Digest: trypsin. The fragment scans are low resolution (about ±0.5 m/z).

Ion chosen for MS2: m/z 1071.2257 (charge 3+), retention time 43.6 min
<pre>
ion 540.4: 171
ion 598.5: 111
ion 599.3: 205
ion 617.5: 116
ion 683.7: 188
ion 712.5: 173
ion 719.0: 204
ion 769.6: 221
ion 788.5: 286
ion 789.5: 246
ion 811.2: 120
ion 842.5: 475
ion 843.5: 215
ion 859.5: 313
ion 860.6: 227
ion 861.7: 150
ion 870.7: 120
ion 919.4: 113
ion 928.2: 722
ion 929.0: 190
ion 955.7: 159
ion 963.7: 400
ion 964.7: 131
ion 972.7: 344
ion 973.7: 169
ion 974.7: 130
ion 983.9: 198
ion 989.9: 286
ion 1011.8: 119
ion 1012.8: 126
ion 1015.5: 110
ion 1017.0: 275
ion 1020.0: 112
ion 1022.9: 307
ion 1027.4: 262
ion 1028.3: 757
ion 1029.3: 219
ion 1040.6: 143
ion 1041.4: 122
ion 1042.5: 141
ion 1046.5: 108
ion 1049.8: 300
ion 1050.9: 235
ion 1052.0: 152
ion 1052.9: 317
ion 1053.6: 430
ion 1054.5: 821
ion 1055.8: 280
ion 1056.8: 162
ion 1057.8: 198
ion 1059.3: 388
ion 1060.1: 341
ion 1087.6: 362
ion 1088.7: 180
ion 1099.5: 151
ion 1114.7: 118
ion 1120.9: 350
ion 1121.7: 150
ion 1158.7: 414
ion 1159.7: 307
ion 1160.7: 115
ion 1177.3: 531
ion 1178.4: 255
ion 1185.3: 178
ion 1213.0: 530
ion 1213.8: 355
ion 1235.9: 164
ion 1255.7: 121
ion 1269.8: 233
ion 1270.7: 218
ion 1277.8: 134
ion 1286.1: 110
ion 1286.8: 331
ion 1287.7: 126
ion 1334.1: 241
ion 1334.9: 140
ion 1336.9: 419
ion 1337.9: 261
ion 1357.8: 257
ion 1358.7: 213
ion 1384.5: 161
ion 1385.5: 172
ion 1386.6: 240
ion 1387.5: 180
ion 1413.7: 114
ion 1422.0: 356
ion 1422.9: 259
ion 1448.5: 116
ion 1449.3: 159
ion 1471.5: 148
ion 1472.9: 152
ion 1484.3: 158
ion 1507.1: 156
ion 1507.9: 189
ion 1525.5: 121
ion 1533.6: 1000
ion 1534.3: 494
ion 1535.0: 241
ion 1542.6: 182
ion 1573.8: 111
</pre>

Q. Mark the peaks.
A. 540.4 b6, 719.0 b15(2+), 769.6 b16(2+), 788.5 y7, 859.5 y8, 870.7 b18(2+), 928.2 b19(2+), 963.7 b20(2+), 972.7 y9, 973.7 y9+i, 1015.5 b11, 1049.8 y20(2+), 1087.6 y10, 1088.7 y10+i, 1114.7 b12, 1120.9 b23(2+), 1158.7 y11, 1159.7 y11+i, 1177.3 b24(2+), 1185.3 y23(2+), 1213.0 b25(2+), 1235.9 y24(2+), 1269.8 b26(2+), 1286.8 y12, 1287.7 y12+i, 1336.9 y26(2+), 1357.8 y13, 1358.7 y13+i, 1384.5 b28(2+), 1422.0 y28(2+), 1448.5 b29(2+), 1471.5 y29(2+), 1472.9 y14, 1507.1 y30(2+), 1533.6 b31(2+), 1542.6 y31(2+), 1573.8 y15

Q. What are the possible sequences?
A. {"KAAVAVTTTTAVNHATTTDAQADLANQTQAVK": "99%"}

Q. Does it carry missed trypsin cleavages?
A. 1, namely after K1.

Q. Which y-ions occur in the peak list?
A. y7, y8, y9, y10, y11, y12, y13, y14, y15, y20, y23, y24, y26, y28, y29, y30 and y31.

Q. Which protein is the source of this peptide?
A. Cell wall surface anchor family protein (pac, A0AB74H3P4, Streptococcus agalactiae), residues 73 to 104.

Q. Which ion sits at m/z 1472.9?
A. Assignment for m/z 1472.9: y14, i.e. the last 14 residues (DAQADLANQTQAVK), charge 1+.